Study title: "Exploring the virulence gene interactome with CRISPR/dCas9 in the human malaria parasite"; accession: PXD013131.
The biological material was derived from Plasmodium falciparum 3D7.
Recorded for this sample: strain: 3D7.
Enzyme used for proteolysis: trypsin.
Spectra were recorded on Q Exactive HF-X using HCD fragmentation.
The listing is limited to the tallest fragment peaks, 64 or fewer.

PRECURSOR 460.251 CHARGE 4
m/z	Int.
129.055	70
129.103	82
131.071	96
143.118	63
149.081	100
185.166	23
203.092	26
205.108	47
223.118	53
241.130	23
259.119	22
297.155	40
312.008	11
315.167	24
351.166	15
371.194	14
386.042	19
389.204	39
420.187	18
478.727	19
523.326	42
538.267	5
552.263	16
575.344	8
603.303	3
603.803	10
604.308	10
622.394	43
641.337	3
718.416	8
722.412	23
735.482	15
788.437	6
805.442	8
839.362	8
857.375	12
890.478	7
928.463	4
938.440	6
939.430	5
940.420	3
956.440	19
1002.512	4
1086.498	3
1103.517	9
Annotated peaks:
523.326: y4
622.394: y5
735.482: y6
857.375: b9
956.440: b10
478.727: b10(2+)
1103.517: b11
552.263: b11(2+)
129.103: y1-18
839.362: b9-18
420.187: b9-18(2+)
938.440: b10-18
939.430: b10-17
1086.498: b11-17
Best candidate: KGSDHSTGSVFIVTFKK
Match probability: 90%
Lower-ranked matches: none
Elemental formula: C83H132N22O25 | Calculated mass: 1836.9734 Da | Bonds covered: 5 of 16 | Protein: DNA/RNA-binding protein ALBA4 (ALBA4, A0A5K1K8Y8) | Protein positions: 225-241 | Precursor neutral mass: 1836.975 Da | Stretches of unproven order: K1-S9, T14-K17